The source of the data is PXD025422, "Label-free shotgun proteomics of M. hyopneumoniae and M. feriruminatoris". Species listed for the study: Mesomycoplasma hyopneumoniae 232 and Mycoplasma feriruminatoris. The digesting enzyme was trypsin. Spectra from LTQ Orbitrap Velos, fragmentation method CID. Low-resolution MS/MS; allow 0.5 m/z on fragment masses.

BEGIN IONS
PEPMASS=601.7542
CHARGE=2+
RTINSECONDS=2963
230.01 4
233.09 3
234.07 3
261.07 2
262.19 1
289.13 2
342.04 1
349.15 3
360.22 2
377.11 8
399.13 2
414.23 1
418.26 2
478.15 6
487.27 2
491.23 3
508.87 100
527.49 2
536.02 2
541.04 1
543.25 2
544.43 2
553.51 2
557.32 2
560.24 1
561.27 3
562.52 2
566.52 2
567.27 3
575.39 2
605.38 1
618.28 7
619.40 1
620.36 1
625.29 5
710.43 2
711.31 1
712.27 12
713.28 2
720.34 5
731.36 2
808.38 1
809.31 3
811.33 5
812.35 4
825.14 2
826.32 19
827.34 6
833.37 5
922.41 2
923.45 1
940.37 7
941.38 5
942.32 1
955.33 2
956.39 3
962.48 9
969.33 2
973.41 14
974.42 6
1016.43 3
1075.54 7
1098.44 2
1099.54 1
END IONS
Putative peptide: NDFNSFEDSK (99%)
Chemical formula: C51H71N13O21; Calculated mass: 1201.4887 Da; Precursor error: +4.2 ppm; Matched intensity: 30%; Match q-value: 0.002; Protein match: Lon protease (lon, Q600B5); Protein positions: 78-87; Observed mass: 1201.494 Da; Order not fixed by the main ion series: N1-D2, E7-D8, S9-K10
Peak labels: 230.01: b2, 234.07: y2, 377.11: b3, 478.15: y4, 491.23: b4, 561.27: b5-NH3, 625.29: y5, 712.27: y6, 713.28: y6 iso1, 809.31: y7-NH3, 826.32: y7, 827.34: y7 iso1, 956.39: y8-NH3, 973.41: y8, 974.42: y8 iso1